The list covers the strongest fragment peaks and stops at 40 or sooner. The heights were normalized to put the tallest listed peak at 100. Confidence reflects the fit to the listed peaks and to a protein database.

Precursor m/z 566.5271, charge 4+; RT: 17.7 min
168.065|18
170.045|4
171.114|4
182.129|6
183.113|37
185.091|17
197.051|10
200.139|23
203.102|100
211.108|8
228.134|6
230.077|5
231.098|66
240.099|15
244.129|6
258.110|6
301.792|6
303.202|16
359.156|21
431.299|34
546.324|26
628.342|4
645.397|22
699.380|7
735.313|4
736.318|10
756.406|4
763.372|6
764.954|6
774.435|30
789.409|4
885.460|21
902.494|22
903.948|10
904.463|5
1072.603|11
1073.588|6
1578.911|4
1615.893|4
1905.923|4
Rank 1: TEQVNDNM(ox)DKGIQEVDKGVK (fairly confident)
Mods: oxidation on M8; Formula: C92H155N27O37S; Share of listed intensity explained: 70%; Cleavages seen: 9 of 19; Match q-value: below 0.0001; Protein: t-SNARE coiled-coil homology domain-containing protein (SMACR_07823, A0A8S8ZLB6); Residues: 279-298; Protein's organism: Sordaria macrospora; Observed mass: 2262.079 Da
Assignments:
168.065|18 <?>
170.045|4 <?>
171.114|4 <internal GI>
182.129|6 <?>
183.113|37 <?>
185.091|17 <?>
197.051|10 <?>
200.139|23 <internal QV-CO>
203.102|100 <a2>
211.108|8 <?>
228.134|6 <internal QV>
230.077|5 <internal ND>
231.098|66 <b2>
240.099|15 <internal EQ-H2O>
244.129|6 <internal DK>
258.110|6 <internal EQ>
301.792|6 <?>
303.202|16 <y3>
359.156|21 <b3>
431.299|34 <y4>
546.324|26 <y5>
628.342|4 <?>
645.397|22 <y6>
699.380|7 <?>
735.313|4 <?>
736.318|10 <?>
756.406|4 <?>
763.372|6 <?>
764.954|6 <?>
774.435|30 <y7>
789.409|4 <?>
885.460|21 <y8-NH3>
902.494|22 <y8>
903.948|10 <?>
904.463|5 <?>
1072.603|11 <y10>
1073.588|6 <?>
1578.911|4 <?>
1615.893|4 <?>
1905.923|4 <?>

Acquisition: The biological source of the sample is Sordaria macrospora. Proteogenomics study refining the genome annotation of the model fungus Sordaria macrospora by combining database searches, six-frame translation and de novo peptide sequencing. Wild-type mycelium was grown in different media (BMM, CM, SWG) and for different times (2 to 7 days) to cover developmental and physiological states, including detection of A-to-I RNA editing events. Conditions of this sample: strain: R19027 (wild type); genotype: wild type; genome: PRJNA391581; material: mycelium; time: 7 days; medium: BMM liquid medium; method: trypsin digestion, pH 8. Peptides were produced with trypsin as the protease.